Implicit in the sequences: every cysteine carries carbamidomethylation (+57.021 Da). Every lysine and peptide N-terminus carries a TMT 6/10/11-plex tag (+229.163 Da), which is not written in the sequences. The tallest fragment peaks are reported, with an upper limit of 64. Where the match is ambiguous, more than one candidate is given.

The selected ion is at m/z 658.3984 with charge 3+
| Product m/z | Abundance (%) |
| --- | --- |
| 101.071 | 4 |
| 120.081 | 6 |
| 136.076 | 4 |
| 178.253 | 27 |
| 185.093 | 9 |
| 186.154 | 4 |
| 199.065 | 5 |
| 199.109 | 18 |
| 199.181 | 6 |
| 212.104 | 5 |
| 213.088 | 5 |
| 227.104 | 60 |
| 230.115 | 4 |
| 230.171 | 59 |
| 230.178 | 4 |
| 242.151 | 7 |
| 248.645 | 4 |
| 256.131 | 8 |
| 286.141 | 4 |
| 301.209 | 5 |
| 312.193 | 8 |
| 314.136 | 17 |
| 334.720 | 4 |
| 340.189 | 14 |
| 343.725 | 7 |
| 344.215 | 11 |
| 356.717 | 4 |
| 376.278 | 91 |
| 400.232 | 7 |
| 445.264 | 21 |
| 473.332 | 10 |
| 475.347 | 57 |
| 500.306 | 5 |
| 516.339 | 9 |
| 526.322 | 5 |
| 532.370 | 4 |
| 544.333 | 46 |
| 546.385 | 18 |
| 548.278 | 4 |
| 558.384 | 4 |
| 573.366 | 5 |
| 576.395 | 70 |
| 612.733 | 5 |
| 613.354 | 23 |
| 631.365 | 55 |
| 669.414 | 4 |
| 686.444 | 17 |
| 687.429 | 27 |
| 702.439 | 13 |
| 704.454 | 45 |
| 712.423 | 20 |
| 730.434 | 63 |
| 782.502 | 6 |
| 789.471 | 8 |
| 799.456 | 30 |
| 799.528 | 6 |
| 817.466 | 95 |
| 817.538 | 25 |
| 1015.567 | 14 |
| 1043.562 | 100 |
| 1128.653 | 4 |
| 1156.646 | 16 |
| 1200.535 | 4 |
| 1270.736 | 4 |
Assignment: NTVSVSPEILQTVK (prob. 0.99)
Molecular formula: C82[13C]8H155N19[15N]2O27 | Monoisotopic mass: 1972.1610 Da | Backbone bonds with an ion: 12 of 13 | From protein: Penicillin-binding protein 2 (Dhaf_4348, B8FVF1) | Protein positions: 590-603 | Organism: Desulfitobacterium hafniense | Measured neutral mass: 1972.173 Da | Order not fixed by the main ion series: P7-E8
Ions assigned:
mz,ion
376.278,y1
475.347,y2
576.395,y3
704.454,y4
817.538,y5
344.215,b1
445.264,b2
544.333,b3
631.365,b4
730.434,b5
817.466,b6
1043.562,b8
1156.646,b9
558.384,y3-H2O
686.444,y4-H2O
687.429,y4-NH3
343.725,y4-H2O^2+
799.528,y5-H2O
526.322,b3-H2O
613.354,b4-H2O
712.423,b5-H2O
799.456,b6-H2O
516.339,a3
702.439,a5
789.471,a6
1015.567,a8
1128.653,a9
185.093,SP internal
199.109,PE-CO internal
212.104,QT-H2O internal
227.104,PE internal
230.115,QT internal
242.151,LQ internal
314.136,SPE internal
340.189,PEI internal
101.071,imm. Q
230.171,intact tag

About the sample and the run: Sampled organism(s): Desulfitobacterium hafniense DCB-2. Experimental condition: strain: DCB-2; material: cells; extract: OFF-Gel peptide fraction; fraction: 07. The digesting enzyme was trypsin. Fragment spectra were generated by HCD and measured on Orbitrap Fusion Lumos.